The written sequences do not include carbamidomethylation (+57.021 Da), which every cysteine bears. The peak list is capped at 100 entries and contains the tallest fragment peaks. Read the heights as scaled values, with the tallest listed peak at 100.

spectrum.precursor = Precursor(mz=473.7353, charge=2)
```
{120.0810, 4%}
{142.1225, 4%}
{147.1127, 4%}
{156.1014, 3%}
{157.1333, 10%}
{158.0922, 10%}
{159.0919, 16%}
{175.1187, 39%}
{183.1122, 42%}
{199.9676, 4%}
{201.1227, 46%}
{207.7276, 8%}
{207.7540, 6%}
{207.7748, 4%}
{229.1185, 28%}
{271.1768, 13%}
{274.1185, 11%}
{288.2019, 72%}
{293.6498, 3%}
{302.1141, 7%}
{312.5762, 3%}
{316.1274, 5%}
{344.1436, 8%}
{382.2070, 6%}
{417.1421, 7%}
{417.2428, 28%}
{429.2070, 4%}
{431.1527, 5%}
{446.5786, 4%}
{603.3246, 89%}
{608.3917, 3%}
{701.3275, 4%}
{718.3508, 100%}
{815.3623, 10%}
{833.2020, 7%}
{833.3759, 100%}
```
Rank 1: LDDWELR 99%
PTMs: none
Precursor error: +0.5 ppm
Share of listed intensity explained: 84%
Bond coverage: 6 of 6
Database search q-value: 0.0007
Neutral mass: 945.456 Da
Fragment ions:
- 175.12: y1
- 288.20: y2
- 417.24: y3
- 603.32: y4
- 718.35: y5
- 833.38: y6
- 229.12: b2
- 344.14: b3
- 158.09: y1-NH3
- 271.18: y2-NH3
- 293.65: y4-NH3²⁺
- 701.33: y5-NH3
- 815.36: y6-H2O
- 201.12: a2
- 274.12: internal DW-CO
- 302.11: internal DW
- 316.13: internal WE
- 417.14: internal DDW
- 431.15: internal DWE
- 159.09: imm(W)

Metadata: Peptides were generated by digestion with trypsin. The spectra come from Q Exactive, and fragmentation was by HCD.